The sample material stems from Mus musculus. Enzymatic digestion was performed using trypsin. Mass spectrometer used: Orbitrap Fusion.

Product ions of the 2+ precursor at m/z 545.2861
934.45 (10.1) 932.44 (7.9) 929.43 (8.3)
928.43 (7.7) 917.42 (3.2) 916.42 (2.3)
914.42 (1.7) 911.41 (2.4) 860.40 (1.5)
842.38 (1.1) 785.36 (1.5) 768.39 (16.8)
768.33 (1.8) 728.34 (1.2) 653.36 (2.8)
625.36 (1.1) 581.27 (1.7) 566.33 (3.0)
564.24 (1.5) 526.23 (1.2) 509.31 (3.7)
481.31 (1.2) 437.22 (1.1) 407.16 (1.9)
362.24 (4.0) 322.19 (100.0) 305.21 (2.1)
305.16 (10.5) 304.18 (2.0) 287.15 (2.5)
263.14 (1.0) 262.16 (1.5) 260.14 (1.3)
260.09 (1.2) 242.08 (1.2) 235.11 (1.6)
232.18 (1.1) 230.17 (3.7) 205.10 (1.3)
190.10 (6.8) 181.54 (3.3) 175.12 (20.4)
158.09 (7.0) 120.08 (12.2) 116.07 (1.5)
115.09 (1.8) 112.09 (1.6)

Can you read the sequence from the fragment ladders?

Neutral precursor mass: 1088.558 Da, from m/z 545.2861 at charge 2+.

y ions read from the C-terminal end; the starting point is water plus a proton (19.018):
y1 175.12: +156.10 = R
y2 322.19: +147.07 = F
y3 437.22: +115.03 = D
y5 581.27: +144.05 = tentatively G + S, order unknown
y6 728.34: +147.07 = F
Step from the final y ion to the whole peptide (MH+): 361.22 = G with the terminal +304.21

Take a proton (1.007) as the start and read the b series from the N-terminus:
b1 362.24: +361.23 = G with the terminal +304.21
b2 509.31: +147.07 = F
b3 566.33: +57.02 = G
b4 653.36: +87.03 = S
b5 768.39: +115.03 = D
End of the b ladder to MH+ - H2O: 303.16 = tentatively F + R, order unknown

We match the spectrum to [+304.2071]-GFGSDFR, calculated mass 1088.558 Da.

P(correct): 99%
Peak assignments: imm. R-NH3 = 112.09; imm. F = 120.08; y1-NH3 = 158.09; y1 = 175.12; int(FG) = 205.10; int(GSD-H2O) = 242.08; int(GSD) = 260.09; y2-H2O = 304.18; y2-NH3 = 305.16; tag ion = 305.21; y2 = 322.19; b1 = 362.24; int(FGSD) = 407.16; y3 = 437.22; a2 = 481.31; b2 = 509.31; y5-NH3 = 564.24; b3 = 566.33; y5 = 581.27; a4 = 625.36; b4 = 653.36; y6 = 728.34; b5 = 768.39